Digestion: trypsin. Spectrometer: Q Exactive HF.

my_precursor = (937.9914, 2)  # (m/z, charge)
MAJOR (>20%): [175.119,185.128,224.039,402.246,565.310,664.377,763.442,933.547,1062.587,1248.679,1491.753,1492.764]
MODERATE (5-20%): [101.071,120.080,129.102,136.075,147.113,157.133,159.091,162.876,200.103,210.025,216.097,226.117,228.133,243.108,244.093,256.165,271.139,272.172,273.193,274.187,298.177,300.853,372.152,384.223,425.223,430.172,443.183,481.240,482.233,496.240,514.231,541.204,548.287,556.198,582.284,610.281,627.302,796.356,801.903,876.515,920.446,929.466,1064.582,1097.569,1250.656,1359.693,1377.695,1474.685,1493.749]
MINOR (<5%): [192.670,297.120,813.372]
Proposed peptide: LAAQNEWEGLVVYGAVR
ID confidence: tentative
Competing matches: LAAQNEWEGIVVYGAVR, tentative
These differ only by I and L, which have the same mass.
Peak annotations (top candidate): {"y9": 933.547, "y10": 1062.587, "y11": 1248.679, "y7": 763.442, "y5": 565.310, "b2": 185.128, "y6": 664.377, "y13 M+1": 1492.764, "y13": 1491.753, "y4": 402.246, "y1": 175.119, "y12": 1377.695, "AQ internal": 200.103, "a2": 157.133, "immonium W": 159.091, "b5-NH3": 481.240, "y8": 876.515, "immonium Y": 136.075, "NE internal": 244.093, "immonium Q": 101.071, "b3": 256.165, "b6-NH3": 610.281, "QN internal": 243.108, "precursor-NH3++": 929.466, "NEW internal": 430.172, "y2": 274.187, "AAQ internal": 271.139, "b4": 384.223, "b6": 627.302, "b7-NH3": 796.356, "y12-H2O": 1359.693, "NE-CO internal": 216.097, "QNE internal": 372.152, "y5-NH3": 548.287, "y14-NH3++": 801.903, "GAV internal": 228.133}